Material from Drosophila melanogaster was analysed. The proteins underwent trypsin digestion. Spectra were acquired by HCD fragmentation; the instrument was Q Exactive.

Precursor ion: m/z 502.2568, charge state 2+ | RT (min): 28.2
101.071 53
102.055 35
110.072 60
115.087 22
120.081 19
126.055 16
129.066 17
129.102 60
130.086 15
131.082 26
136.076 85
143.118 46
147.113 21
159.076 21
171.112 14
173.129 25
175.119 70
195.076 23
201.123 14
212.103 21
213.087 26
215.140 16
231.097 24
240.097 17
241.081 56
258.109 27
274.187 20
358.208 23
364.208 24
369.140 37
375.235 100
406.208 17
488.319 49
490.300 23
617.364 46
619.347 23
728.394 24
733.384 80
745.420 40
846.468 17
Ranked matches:
1) EEQEITVR (prob. 99%)
Elemental formula: C41H70N12O17; Bond coverage: 6 of 7; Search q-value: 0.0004; Residues the ladder does not order: none
What each peak is: y3 375.235, y1 175.119, b2-H2O 241.081, imm. Q 101.071, y4 488.319, y5 617.364, y6 745.420, b3-H2O 369.140, a1 102.055, internal-EQ 258.109, internal-TV-CO 173.129, y6-H2O(2+) 364.208, y6-NH3 728.394, a2 231.097, y3-NH3 358.208, y2 274.187, internal-EQ-H2O 240.097, internal-IT 215.140, internal-TV 201.123